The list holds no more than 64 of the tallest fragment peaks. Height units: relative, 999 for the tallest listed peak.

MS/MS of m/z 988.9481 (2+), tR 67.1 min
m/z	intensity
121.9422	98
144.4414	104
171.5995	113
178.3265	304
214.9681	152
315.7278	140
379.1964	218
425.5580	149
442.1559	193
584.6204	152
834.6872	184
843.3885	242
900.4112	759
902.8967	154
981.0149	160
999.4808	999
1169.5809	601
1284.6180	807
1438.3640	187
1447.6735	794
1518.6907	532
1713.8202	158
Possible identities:
1) GTNDAAYDGIVGAYTETMK 0.90
Modified residues: none; Mass error: -0.8 ppm; Explained intensity: 71%; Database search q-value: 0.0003; Neutral mass: 1975.882 Da; Residues the ladder does not order: G1-A5, G9-I10, A13-E16, T17-K19
Fragment ions:
379.1964 y3 +TMK
843.3885 y7
900.4112 y8 +G
999.4808 y9 +V
1169.5809 y11 +GI
1284.6180 y12 +D
1447.6735 y13 +Y
1518.6907 y14 +A
442.1559 b5-NH3

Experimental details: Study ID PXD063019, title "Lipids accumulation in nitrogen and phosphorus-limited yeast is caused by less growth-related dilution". Species listed for the study: Yarrowia lipolytica and Rhodotorula toruloides. Protein cleavage by trypsin. Tandem mass spectra were obtained by HCD.